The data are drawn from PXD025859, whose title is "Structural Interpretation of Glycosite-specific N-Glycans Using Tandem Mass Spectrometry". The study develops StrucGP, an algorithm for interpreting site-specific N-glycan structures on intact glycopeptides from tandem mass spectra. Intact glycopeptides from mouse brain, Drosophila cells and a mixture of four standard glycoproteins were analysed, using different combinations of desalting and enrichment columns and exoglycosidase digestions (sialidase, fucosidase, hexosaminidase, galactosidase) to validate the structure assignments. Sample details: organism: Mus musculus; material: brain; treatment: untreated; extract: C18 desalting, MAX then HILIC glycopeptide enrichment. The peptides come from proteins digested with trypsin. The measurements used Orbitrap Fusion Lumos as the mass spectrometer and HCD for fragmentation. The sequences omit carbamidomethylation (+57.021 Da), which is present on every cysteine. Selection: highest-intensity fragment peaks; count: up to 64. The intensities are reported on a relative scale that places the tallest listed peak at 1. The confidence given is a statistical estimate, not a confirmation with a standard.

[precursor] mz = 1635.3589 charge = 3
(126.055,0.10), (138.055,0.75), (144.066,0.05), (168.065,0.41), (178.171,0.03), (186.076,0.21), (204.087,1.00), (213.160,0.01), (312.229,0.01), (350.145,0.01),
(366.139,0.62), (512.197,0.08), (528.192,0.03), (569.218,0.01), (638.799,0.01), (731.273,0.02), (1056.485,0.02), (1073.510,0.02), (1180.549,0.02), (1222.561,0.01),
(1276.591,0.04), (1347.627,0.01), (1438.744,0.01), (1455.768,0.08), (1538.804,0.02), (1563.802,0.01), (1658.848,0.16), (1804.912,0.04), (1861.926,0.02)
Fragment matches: 138.055 = HexNAc fragment | 144.066 = HexNAc fragment | 168.065 = HexNAc-2H2O | 186.076 = HexNAc-H2O | 204.087 = HexNAc | 213.160 = b2+ | 312.229 = b3+ | 366.139 = HexHexNAc | 512.197 = HexHexNAcFuc | 528.192 = Hex2HexNAc | 1056.485 = y10-NH3+ | 1073.510 = y10+ | 1455.768 = Y0+ | 1658.848 = Y1+ | 1804.912 = Y1+Fuc+ | 1861.926 = Y2+
Best candidate: VLVAPPSEEANTTK carrying about 3447 Da of N-glycan of unsettled composition, taking the precursor as the M+1 isotope peak
Estimated probability: 90%
Observed mass: 4903.055 Da